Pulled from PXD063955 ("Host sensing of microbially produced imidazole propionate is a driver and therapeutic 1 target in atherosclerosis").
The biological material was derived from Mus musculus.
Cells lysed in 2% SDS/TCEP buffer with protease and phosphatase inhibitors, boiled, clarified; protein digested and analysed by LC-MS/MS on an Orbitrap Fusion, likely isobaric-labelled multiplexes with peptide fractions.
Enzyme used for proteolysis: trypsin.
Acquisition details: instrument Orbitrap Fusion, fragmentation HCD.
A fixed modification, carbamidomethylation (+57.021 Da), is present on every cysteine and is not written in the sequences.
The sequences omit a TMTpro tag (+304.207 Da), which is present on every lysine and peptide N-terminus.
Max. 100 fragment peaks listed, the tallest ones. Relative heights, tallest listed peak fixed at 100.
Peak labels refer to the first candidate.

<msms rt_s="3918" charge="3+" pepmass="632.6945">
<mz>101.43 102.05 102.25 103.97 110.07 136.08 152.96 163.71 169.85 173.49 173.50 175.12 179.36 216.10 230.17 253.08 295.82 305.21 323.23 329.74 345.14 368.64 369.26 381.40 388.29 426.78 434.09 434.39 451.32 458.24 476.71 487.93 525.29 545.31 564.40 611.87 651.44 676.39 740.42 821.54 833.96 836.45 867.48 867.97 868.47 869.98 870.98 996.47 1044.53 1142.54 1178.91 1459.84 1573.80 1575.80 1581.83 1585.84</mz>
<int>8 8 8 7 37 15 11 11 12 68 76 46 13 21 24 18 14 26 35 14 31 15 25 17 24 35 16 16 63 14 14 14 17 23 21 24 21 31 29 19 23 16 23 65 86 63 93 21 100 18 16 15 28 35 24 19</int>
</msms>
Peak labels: 175.12 (y1 +R); 545.31 (y4 +QIE); 1044.53 (y9); 369.26 (b1^2 +K); 426.78 (b2^2 +D); 611.87 (b6^2); 676.39 (b7^2 +E); 740.42 (b8^2 +Q); 1142.54 (y10-NH3); 102.05 (E immonium); 305.21 (whole tag)
Shortlist:
  KDGALEEQIER (confident, 99%)
Mods: only the fixed ones
Chemical formula: C69[13C]14H140N18[15N]4O27
Precursor error: +0.4 ppm
Explained intensity: 23%
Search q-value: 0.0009
Precursor neutral mass: 1895.062 Da
Residues the ladder does not order: G3-E6, I9-E10